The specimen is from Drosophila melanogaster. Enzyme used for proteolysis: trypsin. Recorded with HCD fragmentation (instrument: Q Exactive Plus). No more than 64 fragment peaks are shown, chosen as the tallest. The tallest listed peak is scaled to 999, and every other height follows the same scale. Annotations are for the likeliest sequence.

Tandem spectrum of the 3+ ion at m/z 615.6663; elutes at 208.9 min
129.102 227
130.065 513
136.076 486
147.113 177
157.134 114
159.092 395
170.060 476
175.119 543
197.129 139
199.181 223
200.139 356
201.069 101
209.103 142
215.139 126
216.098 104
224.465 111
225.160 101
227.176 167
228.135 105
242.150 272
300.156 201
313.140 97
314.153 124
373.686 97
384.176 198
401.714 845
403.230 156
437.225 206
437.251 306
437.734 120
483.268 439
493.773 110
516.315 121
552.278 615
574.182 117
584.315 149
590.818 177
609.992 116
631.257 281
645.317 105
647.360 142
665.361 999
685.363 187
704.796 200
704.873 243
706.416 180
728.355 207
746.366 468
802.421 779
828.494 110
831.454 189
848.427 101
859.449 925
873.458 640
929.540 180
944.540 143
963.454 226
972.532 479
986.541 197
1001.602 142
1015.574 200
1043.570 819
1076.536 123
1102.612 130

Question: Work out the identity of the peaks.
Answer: 665.36 [y5] | 859.45 [b6] | 401.71 [y6 2+] | 1043.57 [b8] | 802.42 [y6] | 873.46 [y7] | 552.28 [y4] | 175.12 [y1] | 136.08 [Y immonium] | 972.53 [b7] | 746.37 [b5] | 437.25 [y3] | 704.87 [b11 2+] | 199.18 [int LL-CO] | 728.36 [b5-H2O] | 1015.57 [a8] | 986.54 [y8] | 831.45 [a6] | 590.82 [b9 2+] | 227.18 [int LL] | 944.54 [a7] | 647.36 [b10 2+] | 209.10 [int AH] | 197.13 [int TL-H2O] | 215.14 [int TL] | 609.99 [parent-NH3 3+] | 493.77 [y8 2+] | 645.32 [b4] | 373.69 [b5 2+]

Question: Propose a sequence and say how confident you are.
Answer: RC[Nethylmaleimide]IFTLLAHLDYVR
ID confidence: confident, 99%
Likely interfering peptide: AAVLGELLIDYTTPNPR, charge 3, m/z 615.00; its peaks: 242.15 [b3] | 483.27 [y4] | 584.32 [y5] | 685.36 [y6] | 848.43 [y7] | 963.45 [y8] | 1076.54 [y9]